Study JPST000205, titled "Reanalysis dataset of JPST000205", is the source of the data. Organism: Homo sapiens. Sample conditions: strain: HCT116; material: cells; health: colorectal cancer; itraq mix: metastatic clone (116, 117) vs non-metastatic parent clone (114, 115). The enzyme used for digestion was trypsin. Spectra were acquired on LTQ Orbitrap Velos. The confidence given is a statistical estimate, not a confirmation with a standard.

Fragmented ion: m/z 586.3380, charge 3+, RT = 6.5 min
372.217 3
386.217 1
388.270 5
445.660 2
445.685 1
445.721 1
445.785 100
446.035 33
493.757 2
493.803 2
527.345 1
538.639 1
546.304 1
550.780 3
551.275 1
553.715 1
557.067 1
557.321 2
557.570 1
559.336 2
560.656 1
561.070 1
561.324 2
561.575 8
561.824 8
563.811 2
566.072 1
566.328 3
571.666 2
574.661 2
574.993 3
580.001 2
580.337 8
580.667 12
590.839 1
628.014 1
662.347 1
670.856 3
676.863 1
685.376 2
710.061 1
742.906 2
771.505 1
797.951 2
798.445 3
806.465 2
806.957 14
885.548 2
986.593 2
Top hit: [+144.1021]-K[+144.1021]C[+57.0215]GHTNNLRPK[+144.1021]
How sure: confident
Modified residues: an iTRAQ 4-plex tag on the N-terminus, an iTRAQ 4-plex tag on K1, carbamidomethylation on C2 and an iTRAQ 4-plex tag on K11 | Chemical formula: C66[13C]9H129N24[15N]3O19S | Cleavages seen: 7 of 10 | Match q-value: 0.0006 | Protein match: Ubiquitin-ribosomal protein eL40 fusion protein (UBA52, P62987) | Protein positions: 114-124 | Organism: Homo sapiens | Residues whose order the peaks leave open: G3-H4, L8-R9, P10-K11
Fragment ions: 386.217 b4(2+) | 388.270 y2 | 493.757 b6(2+) | 493.803 y7(2+) | 527.345 y3-NH3 | 550.780 b7(2+) | 559.336 b2-H2O | 580.337 prec-H2O(3+) | 580.667 prec-NH3(3+) | 590.839 y9(2+) | 662.347 y10-NH3(2+) | 670.856 y10(2+) | 676.863 b9-NH3(2+) | 685.376 b9(2+) | 771.505 y5 | 885.548 y6 | 986.593 y7